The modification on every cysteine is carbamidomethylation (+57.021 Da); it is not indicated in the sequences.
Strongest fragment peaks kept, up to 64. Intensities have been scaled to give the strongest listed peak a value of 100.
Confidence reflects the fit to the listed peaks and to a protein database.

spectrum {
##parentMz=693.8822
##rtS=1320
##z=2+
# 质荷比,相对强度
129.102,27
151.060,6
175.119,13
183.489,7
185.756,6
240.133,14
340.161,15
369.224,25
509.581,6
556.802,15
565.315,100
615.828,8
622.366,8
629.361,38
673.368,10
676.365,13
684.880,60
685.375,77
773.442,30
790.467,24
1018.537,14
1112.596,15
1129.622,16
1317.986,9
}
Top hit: EKPNQPAPRPPR
How sure: 0.99
Runners-up: none in contention
Elemental formula: C60H99N21O17 | Mass error: -2.1 ppm | Protein match: UBX domain-containing protein 6 (UBXN6, Q9BZV1) | Species: Homo sapiens | Neutral mass: 1385.750 Da | Order taken from the database: P3-Q5, P6-R9
Fragment ions: 175.119 = y1; 240.133 = b2-H2O; 340.161 = int PNQ; 369.224 = y3; 556.802 = y10-NH3^2+; 565.315 = y10^2+; 629.361 = y11^2+; 684.880 = parent-H2O^2+; 685.375 = parent-NH3^2+; 773.442 = y7-NH3; 790.467 = y7; 1018.537 = b9; 1112.596 = y10-NH3; 1129.622 = y10

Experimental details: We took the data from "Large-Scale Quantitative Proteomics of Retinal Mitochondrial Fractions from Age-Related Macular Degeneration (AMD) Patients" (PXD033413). The sample was sourced from Homo sapiens. Proteins were cut into peptides with trypsin. Source instrument: Orbitrap Fusion Lumos.